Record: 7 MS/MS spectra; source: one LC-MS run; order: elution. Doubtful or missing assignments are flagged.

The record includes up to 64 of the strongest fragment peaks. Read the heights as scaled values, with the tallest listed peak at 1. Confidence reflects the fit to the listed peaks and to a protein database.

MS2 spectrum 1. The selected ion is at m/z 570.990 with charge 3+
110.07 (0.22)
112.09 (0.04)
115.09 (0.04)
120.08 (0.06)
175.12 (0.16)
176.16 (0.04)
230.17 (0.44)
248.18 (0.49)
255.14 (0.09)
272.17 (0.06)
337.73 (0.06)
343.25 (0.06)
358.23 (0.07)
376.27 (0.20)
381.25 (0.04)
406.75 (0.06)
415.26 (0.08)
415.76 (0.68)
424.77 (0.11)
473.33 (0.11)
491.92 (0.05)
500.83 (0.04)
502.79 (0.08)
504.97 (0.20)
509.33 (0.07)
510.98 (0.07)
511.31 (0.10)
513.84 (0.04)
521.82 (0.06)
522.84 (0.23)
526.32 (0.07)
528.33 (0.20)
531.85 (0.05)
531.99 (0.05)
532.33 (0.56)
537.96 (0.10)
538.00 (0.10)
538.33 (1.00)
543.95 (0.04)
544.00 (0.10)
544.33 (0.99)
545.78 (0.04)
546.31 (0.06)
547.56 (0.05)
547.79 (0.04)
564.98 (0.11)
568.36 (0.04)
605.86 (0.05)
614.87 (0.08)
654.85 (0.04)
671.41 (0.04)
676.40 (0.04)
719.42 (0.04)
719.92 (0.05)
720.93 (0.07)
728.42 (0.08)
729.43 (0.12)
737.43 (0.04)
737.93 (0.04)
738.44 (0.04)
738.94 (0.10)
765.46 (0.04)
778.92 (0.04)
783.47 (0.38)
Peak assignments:
| m/z | ion |
|---|---|
| 538.33 | p-H3PO4+++ |
| 415.76 | b_4-H3PO4++ |
| 230.17 | tag ion |
| 783.47 | y_7 |
| 175.12 | y_1 |
| 564.98 | p-H2O+++ |
| 255.14 | y_2-NH3 |
| 614.87 | b_8-H3PO4++ |
| 272.17 | y_2 |
| 337.73 | b_2++ |
| 671.41 | b_9-H3PO4++ |
| 112.09 | R-NH3 immonium |
| 381.25 | b_3++ |
| 765.46 | y_7-H2O |
| 547.79 | b_6-H2O++ |
| 654.85 | b_8-H2O++ |
Top candidate: (tmt)-SK(tmt)SS(ph)PSLTLPR, confident
Bonds covered: 5 of 10
Precursor neutral mass: 1709.948 Da
Stretches of unproven order: S1-K2, P5-L9

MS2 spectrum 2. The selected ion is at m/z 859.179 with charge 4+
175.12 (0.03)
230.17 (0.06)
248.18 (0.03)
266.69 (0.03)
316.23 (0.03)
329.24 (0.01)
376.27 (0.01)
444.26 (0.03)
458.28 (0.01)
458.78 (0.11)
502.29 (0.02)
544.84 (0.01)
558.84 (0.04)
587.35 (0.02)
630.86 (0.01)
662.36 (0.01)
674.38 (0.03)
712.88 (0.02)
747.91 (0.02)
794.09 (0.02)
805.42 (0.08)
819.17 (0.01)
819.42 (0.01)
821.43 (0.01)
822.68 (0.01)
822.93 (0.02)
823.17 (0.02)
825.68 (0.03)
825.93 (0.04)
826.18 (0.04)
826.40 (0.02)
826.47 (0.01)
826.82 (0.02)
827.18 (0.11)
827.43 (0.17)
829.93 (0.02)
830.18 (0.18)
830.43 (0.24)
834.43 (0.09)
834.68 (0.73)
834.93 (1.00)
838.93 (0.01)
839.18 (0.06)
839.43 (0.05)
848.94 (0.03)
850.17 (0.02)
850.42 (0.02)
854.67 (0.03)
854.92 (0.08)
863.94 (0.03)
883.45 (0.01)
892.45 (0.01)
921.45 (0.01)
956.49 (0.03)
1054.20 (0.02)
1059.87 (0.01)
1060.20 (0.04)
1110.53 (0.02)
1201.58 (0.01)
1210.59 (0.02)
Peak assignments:
| m/z | ion |
|---|---|
| 834.93 | p-H3PO4++++ isotope |
| 834.68 | p-H3PO4++++ |
| 458.78 | b_4++ |
| 854.92 | p-NH3++++ |
| 805.42 | b_11++ |
| 230.17 | tag ion |
| 558.84 | b_6++ |
| 848.94 | b_12++ |
| 854.67 | p-H2O++++ |
| 863.94 | y_15-H3PO4++ |
| 674.38 | b_9++ |
| 175.12 | y_1 |
| 316.23 | y_3++ |
| 266.69 | y_2++ |
| 444.26 | b_2 |
| 956.49 | b_14++ |
| 502.29 | b_5++ |
| 1210.59 | y_22-H3PO4++ |
| 587.35 | b_7++ |
| 747.91 | b_10++ |
| 1110.53 | y_20-H3PO4++ |
| 712.88 | y_12-H3PO4++ |
| 630.86 | b_8++ |
| 662.36 | y_11-H3PO4++ |
| 921.45 | y_16-H3PO4++ |
| 883.45 | b_13-H2O++ |
| 892.45 | b_13++ |
| 329.24 | b_1 |
Top candidate: (tmt)-VDK(tmt)DSIGSSFDSSQTS(ph)TSSSSSSVK(tmt)R, unlikely / (tmt)-VDK(tmt)DSIGSSFDSSQTSTSSSSSS(ph)VK(tmt)R, unlikely / (tmt)-VDK(tmt)DSIGSSFDSSQTSTSSSS(ph)SSVK(tmt)R, unlikely / (tmt)-VDK(tmt)DSIGSSFDSSQTSTSS(ph)SSSSVK(tmt)R, unlikely
Too few site-determining ions to place the modification firmly.
Precursor neutral mass: 3432.687 Da

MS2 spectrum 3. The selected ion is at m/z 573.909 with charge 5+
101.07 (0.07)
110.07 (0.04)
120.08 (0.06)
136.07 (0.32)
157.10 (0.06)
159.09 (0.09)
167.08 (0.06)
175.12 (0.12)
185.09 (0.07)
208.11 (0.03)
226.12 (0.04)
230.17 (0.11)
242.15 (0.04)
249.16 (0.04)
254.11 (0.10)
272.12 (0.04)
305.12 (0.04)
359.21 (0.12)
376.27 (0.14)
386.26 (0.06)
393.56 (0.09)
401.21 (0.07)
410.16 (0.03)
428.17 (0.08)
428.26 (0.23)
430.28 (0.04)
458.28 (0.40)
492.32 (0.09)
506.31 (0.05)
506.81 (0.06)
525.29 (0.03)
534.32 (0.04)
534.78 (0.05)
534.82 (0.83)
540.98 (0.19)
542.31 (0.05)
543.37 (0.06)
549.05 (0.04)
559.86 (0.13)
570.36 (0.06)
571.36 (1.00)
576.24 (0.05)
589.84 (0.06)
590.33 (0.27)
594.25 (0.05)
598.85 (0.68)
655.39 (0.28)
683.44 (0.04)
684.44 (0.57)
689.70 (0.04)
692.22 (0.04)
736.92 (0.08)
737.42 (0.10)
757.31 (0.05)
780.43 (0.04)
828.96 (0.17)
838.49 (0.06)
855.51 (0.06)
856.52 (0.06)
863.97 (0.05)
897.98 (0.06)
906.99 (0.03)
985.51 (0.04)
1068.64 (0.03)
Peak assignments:
| m/z | ion |
|---|---|
| 571.36 | b_3 |
| 534.82 | y_8++ |
| 598.85 | y_9++ |
| 684.44 | b_4 |
| 458.28 | b_2 |
| 136.07 | Y immonium |
| 655.39 | y_10++ |
| 590.33 | y_9-NH3++ |
| 428.26 | y_5++ |
| 828.96 | y_13++ |
| 175.12 | y_1 |
| 359.21 | b_1 |
| 230.17 | tag ion |
| 737.42 | y_11++ isotope |
| 254.11 | int PSS-H2O |
| 736.92 | y_11++ |
| 101.07 | Q immonium |
| 401.21 | y_3 |
| 185.09 | int PS |
| 838.49 | y_5-NH3 |
| 543.37 | a_3 |
| 167.08 | int PS-H2O |
| 157.10 | int GV |
| 589.84 | y_9-H2O++ |
| 855.51 | y_5 |
| 506.31 | y_7++ |
| 272.12 | int PSS |
| 780.43 | y_12++ |
| 430.28 | a_2 |
| 242.15 | int LQ |
| 906.99 | y_15-H3PO4++ |
| 1068.64 | y_8 |
Top candidate: (tmt)-EVLLPSSSS(ph)PSYLQGGVPK(tmt)PER, likely / (tmt)-EVLLPSSS(ph)SPSYLQGGVPK(tmt)PER, unlikely
Too few site-determining ions to place the modification firmly.
Precursor neutral mass: 2864.509 Da

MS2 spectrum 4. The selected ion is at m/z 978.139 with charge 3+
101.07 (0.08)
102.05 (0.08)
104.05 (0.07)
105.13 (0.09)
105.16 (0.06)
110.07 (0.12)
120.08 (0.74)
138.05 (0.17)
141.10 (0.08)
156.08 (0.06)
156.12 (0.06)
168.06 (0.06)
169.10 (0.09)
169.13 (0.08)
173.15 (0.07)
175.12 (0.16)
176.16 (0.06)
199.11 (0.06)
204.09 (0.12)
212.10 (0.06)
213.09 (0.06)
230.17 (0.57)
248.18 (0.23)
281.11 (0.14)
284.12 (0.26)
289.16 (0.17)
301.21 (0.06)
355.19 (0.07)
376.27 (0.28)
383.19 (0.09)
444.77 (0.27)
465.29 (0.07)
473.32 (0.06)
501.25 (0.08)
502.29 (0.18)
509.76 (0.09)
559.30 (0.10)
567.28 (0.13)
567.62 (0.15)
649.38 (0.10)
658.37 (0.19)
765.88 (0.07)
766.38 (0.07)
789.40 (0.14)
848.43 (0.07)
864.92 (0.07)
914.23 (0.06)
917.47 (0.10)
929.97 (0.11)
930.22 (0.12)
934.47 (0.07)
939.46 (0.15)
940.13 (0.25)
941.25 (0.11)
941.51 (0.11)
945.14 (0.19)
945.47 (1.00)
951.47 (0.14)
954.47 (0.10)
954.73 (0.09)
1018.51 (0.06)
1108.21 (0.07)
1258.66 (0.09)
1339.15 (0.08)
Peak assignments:
| m/z | ion |
|---|---|
| 945.47 | p-H3PO4+++ |
| 120.08 | F immonium |
| 230.17 | tag ion |
| 444.77 | y_5++ |
| 658.37 | b_5 |
| 502.29 | y_6++ |
| 289.16 | y_2 |
| 175.12 | y_1 |
| 789.40 | b_6 |
| 559.30 | b_4 |
| 917.47 | b_7 |
| 1258.66 | y_9-H3PO4 |
| 101.07 | Q immonium |
| 102.05 | E immonium |
| 104.05 | M immonium |
| 301.21 | b_1 |
| 1018.51 | b_8 |
Top candidate: (tmt)-AGSNVMQTFTFYAS(ph)DDK(tmt)LENR, probable / (tmt)-AGSNVMQTFTFY(ph)ASDDK(tmt)LENR, unlikely
Too few site-determining ions to place the modification firmly.
Bonds covered: 10 of 20
Precursor neutral mass: 2931.395 Da
Stretches of unproven order: G2-N4, F9-D15, K17-E19

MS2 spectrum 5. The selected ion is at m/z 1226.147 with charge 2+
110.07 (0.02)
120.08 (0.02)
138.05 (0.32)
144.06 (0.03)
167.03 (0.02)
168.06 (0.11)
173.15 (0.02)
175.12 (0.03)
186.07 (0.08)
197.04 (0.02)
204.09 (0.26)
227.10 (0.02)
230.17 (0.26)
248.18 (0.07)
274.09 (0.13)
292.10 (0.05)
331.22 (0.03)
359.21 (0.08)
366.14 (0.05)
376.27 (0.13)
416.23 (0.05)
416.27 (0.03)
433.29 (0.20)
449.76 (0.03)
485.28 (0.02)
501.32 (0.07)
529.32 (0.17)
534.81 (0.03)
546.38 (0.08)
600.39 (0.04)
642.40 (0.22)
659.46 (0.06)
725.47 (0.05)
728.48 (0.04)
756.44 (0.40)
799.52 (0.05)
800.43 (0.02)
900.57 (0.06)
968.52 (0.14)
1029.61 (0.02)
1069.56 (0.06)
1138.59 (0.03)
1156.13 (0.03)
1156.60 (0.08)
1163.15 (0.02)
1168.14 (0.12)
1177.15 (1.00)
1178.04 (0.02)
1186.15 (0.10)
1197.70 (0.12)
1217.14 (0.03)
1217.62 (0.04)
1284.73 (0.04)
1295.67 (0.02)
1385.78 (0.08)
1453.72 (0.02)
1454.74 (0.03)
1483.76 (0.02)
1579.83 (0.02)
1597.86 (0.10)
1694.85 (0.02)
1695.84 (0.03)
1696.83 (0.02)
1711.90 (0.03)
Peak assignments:
| m/z | ion |
|---|---|
| 1177.15 | p-H3PO4++ |
| 756.44 | b_5 |
| 230.17 | tag ion |
| 642.40 | b_4 |
| 433.29 | y_2 |
| 529.32 | b_3 |
| 968.52 | b_7 |
| 376.27 | y_1 |
| 1197.70 | y_10-H3PO4 |
| 1597.86 | y_14-H3PO4 |
| 1156.60 | b_9 |
| 546.38 | y_3 |
| 359.21 | b_1 |
| 1385.78 | y_12-H3PO4 |
| 501.32 | a_3 |
| 659.46 | y_4 |
| 1069.56 | b_8 |
| 900.57 | y_7-H3PO4 |
| 799.52 | y_6-H3PO4 |
| 416.23 | b_2 |
| 1284.73 | y_11-H3PO4 |
| 1217.62 | p-NH3++ |
| 728.48 | y_5-H3PO4 |
| 331.22 | a_1 |
| 1138.59 | b_9-H2O |
| 1695.84 | y_14 |
| 1217.14 | p-H2O++ |
| 1711.90 | y_15-H3PO4 |
| 416.27 | y_2-NH3 |
| 1029.61 | y_8-H3PO4 |
| 1483.76 | y_12 |
| 1694.85 | b_15-H3PO4 |
| 1295.67 | y_10 |
| 1453.72 | b_12 |
Top candidate: (tmt)-EGLLNPDTSPAETAS(ph)LLGK(tmt), confident
Bonds covered: 13 of 18
Precursor neutral mass: 2450.279 Da
Stretches of unproven order: P6-D7, P10-E12, T13-S15

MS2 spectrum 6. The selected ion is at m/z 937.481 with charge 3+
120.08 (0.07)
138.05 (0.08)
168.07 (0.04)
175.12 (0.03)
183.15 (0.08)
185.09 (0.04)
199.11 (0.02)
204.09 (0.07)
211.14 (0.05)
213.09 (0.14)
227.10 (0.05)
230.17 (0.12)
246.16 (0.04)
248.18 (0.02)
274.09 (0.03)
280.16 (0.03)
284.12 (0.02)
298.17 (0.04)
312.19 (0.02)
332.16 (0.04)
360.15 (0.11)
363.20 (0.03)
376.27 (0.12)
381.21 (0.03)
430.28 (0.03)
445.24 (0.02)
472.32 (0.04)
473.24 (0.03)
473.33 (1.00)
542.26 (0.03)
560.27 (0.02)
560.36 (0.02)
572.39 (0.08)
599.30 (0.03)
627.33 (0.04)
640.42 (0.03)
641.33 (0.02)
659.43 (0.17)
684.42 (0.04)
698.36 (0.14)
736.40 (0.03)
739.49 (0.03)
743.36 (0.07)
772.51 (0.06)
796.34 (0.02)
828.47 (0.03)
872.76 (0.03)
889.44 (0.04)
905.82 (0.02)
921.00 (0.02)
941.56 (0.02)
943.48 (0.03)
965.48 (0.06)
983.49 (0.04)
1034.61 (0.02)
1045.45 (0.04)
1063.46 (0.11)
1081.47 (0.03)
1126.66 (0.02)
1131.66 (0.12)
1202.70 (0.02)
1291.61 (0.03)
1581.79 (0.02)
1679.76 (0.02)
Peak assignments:
| m/z | ion |
|---|---|
| 473.33 | y_2 |
| 659.43 | y_4 |
| 698.36 | b_6-H3PO4 |
| 213.09 | int PD |
| 1131.66 | y_8 |
| 376.27 | y_1 |
| 230.17 | tag ion |
| 360.15 | int PDF |
| 1063.46 | b_9-H2O |
| 183.15 | int PL-CO |
| 572.39 | y_3 |
| 120.08 | F immonium |
| 772.51 | y_5 |
| 211.14 | int PL |
| 983.49 | b_9-H3PO4 |
| 627.33 | b_5-H3PO4 |
| 298.17 | int PLS |
| 185.09 | int PS |
| 473.24 | int PDFL |
| 1291.61 | b_11 |
| 1081.47 | b_9 |
| 280.16 | int PLS-H2O |
| 599.30 | int PLSTEA |
| 1679.76 | b_15 |
| 796.34 | b_6 |
| 312.19 | int TPL |
| 560.27 | int PDFLS |
| 1581.79 | b_15-H3PO4 |
| 1034.61 | y_7 |
| 284.12 | int APD |
| 1202.70 | y_9 |
| 199.11 | int TP |
Top candidate: (tmt)-SGPSS(ph)APSTPLSTEAPDFLSVPK(tmt), possible / (tmt)-SGPS(ph)SAPSTPLSTEAPDFLSVPK(tmt), unlikely / (tmt)-S(ph)GPSSAPSTPLSTEAPDFLSVPK(tmt), unlikely
Too few site-determining ions to place the modification firmly.
Precursor neutral mass: 2809.421 Da

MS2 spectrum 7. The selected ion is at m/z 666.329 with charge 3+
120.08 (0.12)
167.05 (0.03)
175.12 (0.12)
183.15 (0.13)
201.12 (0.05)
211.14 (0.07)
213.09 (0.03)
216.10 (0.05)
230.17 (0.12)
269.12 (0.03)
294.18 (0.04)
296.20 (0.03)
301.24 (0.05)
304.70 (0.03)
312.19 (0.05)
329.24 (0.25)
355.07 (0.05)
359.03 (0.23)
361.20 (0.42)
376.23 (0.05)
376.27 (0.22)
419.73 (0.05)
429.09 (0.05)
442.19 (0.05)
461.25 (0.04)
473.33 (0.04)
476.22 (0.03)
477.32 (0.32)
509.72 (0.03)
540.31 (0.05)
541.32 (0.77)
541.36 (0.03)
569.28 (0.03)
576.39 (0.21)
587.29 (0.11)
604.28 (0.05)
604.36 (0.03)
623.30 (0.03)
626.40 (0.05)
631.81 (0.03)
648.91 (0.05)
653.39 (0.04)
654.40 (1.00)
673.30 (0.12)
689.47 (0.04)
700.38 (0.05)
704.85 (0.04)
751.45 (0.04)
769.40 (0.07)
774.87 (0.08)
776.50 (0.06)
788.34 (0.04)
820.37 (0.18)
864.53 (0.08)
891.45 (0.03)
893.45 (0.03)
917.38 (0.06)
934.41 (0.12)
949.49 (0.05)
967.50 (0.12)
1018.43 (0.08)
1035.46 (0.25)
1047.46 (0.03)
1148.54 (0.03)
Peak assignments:
| m/z | ion |
|---|---|
| 654.40 | b_4 |
| 541.32 | b_3 |
| 361.20 | y_2 |
| 1035.46 | y_8-H3PO4 |
| 329.24 | b_1 |
| 820.37 | y_6-H3PO4 |
| 183.15 | int LP-CO |
| 175.12 | y_1 |
| 934.41 | y_7-H3PO4 |
| 230.17 | tag ion |
| 673.30 | y_5-H3PO4 |
| 120.08 | F immonium |
| 864.53 | b_6 |
| 211.14 | int LP |
| 216.10 | int TN |
| 626.40 | a_4 |
| 312.19 | int PIT |
| 301.24 | a_1 |
| 604.28 | y_4 |
| 294.18 | int PIT-H2O |
| 751.45 | b_5 |
| 476.22 | y_3 |
| 1148.54 | y_9-H3PO4 |
| 623.30 | y_10-H3PO4++ |
| 213.09 | int PD |
Top candidate: (tmt)-VPDLPITNFS(ph)QDWR, confident
Bonds covered: 9 of 13
Precursor neutral mass: 1995.965 Da
Stretches of unproven order: P2-D3, T7-S10

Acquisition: The sample originates from Danio rerio. Experimental condition: material: liver; extract: IMAC phosphopeptide enrichment; tmt mix: wild type and elovl6 knockout livers. Digestion enzyme: trypsin. Recorded with HCD fragmentation (instrument: Q Exactive Plus).